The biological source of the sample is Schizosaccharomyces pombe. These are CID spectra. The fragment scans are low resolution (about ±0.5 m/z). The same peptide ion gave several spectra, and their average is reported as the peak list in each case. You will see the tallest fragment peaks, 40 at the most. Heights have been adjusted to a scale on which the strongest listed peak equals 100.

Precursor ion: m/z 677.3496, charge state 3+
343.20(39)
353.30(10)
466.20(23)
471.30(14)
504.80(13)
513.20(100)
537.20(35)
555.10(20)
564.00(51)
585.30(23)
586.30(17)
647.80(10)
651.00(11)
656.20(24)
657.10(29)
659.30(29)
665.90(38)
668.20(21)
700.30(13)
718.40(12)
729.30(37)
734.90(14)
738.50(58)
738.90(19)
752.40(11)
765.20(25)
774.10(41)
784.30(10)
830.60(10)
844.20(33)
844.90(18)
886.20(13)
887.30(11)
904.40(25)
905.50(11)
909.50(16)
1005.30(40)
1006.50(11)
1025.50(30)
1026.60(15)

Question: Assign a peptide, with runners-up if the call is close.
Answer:
- EQLLAYWTPEITNQPAR, 0.99

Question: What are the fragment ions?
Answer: {"513.20": "y9(2+)", "738.50": "y12(2+)", "564.00": "y10(2+)", "774.10": "y13(2+)", "343.20": "y3", "537.20": "b5-18", "844.20": "b14(2+)", "1025.50": "y9", "657.10": "y11(2+)", "904.40": "b7", "466.20": "b4-18", "585.30": "y5", "1026.60": "y9 isotope", "471.30": "y4", "700.30": "b6-18", "718.40": "b6", "905.50": "b7 isotope", "830.60": "y14(2+)", "647.80": "y11-18(2+)"}